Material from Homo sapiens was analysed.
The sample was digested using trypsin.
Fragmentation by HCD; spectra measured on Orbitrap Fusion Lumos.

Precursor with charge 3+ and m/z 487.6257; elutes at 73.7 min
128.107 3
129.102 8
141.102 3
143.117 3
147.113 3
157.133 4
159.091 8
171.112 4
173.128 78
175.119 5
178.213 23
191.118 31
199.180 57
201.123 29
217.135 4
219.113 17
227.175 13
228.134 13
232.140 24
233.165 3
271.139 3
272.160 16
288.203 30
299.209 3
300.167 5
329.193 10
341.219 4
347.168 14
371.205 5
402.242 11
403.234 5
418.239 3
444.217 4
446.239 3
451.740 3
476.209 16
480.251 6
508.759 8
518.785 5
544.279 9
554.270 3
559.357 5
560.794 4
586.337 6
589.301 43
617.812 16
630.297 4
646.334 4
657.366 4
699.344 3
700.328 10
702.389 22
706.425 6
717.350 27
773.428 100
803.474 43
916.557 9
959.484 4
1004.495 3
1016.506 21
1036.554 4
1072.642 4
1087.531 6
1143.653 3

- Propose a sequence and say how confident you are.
  #1 AFVAGVLPFK(+114.04)VAK, probability 98%

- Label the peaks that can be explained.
  803.47: y(6)
191.12: a(2)
201.12: y(2)-NH3
219.11: b(2)
402.24: y(6)++
916.56: y(7)
129.10: y(1)-H2O
706.43: y(5)
371.21: b(4)-H2O
559.36: y(4)
300.17: b(3)-H2O
1072.64: y(9)
299.21: y(3)-H2O
446.24: b(5)
147.11: y(1)

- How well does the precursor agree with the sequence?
  The mass error is +0.1 ppm, as the calculated m/z is 487.6256.